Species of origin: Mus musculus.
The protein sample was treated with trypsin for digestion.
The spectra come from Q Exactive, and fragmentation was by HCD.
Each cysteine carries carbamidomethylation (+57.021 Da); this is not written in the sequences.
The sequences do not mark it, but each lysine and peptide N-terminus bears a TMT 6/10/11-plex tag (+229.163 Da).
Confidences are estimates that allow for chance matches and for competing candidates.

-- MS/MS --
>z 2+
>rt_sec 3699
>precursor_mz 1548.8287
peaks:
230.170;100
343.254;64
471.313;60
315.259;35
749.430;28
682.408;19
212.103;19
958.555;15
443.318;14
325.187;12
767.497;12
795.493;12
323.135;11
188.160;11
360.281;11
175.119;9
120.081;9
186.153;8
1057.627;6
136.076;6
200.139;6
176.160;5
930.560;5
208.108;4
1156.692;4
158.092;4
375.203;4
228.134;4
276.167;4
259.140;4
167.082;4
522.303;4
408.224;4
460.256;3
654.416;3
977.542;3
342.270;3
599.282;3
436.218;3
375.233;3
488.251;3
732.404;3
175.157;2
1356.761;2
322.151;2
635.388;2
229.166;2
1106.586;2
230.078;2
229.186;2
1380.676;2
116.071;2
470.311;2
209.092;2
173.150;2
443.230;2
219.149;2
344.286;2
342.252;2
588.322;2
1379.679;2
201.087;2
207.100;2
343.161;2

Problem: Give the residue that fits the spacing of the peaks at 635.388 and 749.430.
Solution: Subtraction gives 114.042, which matches the residue mass of asparagine (N) (114.043).

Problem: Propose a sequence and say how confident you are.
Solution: LQPNLYVVAELFTGSEELDNIFVTR
How sure: 99%

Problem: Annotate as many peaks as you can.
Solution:
ion	m/z
immonium F	120.08
immonium Y	136.08
y1-17	158.09
y1	175.12
internal-NL-28	200.14
internal-AE	201.09
internal-PN	212.10
internal-NL	228.13
internal-DN	230.08
cleaved tag	230.17
y2-17	259.14
y2	276.17
a1	315.26
internal-PNL	325.19
internal-LDN	343.16
b1	343.25
internal-NIF	375.20
y3	375.23
a2	443.32
b2	471.31
internal-PNLY	488.25
y4	522.30
y5	635.39
a4	654.42
b4	682.41
y6-17	732.40
y6	749.43
a5	767.50
b5	795.49
a6	930.56
b6	958.56
y8	977.54
b7	1057.63
y9	1106.59
b8	1156.69
b10	1356.76
y12	1379.68
y12+i	1380.68

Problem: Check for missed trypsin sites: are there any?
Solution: None.

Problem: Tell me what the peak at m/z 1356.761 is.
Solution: Ion b10 is the peak at m/z 1356.761: the first 10 residues (LQPNLYVVAE), charge 1+.